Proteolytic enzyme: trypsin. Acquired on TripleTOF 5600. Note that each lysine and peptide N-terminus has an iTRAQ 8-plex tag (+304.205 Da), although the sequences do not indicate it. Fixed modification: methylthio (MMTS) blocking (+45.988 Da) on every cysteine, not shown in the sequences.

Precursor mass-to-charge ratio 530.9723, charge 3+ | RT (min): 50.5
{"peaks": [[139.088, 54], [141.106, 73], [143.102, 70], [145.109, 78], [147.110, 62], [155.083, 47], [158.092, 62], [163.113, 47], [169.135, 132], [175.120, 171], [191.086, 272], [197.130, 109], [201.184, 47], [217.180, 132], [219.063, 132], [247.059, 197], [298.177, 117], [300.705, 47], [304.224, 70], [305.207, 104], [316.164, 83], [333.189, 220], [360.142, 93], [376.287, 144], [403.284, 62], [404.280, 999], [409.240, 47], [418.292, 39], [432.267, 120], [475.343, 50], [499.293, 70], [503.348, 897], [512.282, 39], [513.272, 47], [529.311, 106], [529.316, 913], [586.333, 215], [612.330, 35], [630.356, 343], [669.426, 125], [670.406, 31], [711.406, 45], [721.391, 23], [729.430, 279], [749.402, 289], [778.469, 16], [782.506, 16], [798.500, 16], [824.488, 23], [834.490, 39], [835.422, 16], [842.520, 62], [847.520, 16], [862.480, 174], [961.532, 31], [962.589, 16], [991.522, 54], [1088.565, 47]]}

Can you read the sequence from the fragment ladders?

In neutral form, the 3+ precursor at m/z 530.9723 has a mass of 1589.895 Da.

We read the y series from the C-terminus, starting from water plus a proton (19.018):
y1 175.120: +156.102 = R
y3 333.189: +158.069 = a gap, perhaps A + S, or G + T
y5 529.311: +196.122 = a gap, perhaps P + V
y6 630.356: +101.045 = T
y7 729.430: +99.074 = V
y8 842.520: +113.090 = L/I
y9 991.522: +149.002 = C(+45.99)
y10 1088.565: +97.043 = P
Intact peptide (MH+) less the final y ion: 502.34 = perhaps V + V, after taking off the terminal +304.21

b ions in order from the N-terminus, measured from a proton (1.007):
b1 404.280: +403.273 = V with the terminal +304.21
b2 503.348: +99.068 = V
b4 749.402: +246.054 = a gap, perhaps C(+45.99) + P, or D + M
b5 862.480: +113.078 = L/I

So far the sequence reads VVPCLVT<gap 196.122><gap 158.069>R, with masses in place of the unread parts. Mass does not tell L from I, so L stands for either.

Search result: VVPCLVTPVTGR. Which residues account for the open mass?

196.122 = PV (calculated 196.121)
158.069 = TG (calculated 158.069)
Peptide mass: 1589.894 Da (calculated).

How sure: 99%
Marked peaks: 175.120 is y1 +R | 333.189 is y3 +TG | 529.311 is y5 +PV | 630.356 is y6 +T | 729.430 is y7 +V | 842.520 is y8 +L | 991.522 is y9 +C | 1088.565 is y10 +P | 404.280 is b1 +V | 503.348 is b2 +V | 749.402 is b4 +PC | 862.480 is b5 +L | 158.092 is y1-NH3 | 316.164 is y3-NH3 | 512.282 is y5-NH3 | 711.406 is y7-H2O | 824.488 is y8-H2O | 376.287 is a1 | 834.490 is a5 | 169.135 is VP-CO internal | 197.130 is VP internal | 219.063 is PC-CO internal | 247.059 is PC internal | 298.177 is VTP internal | 360.142 is PCL internal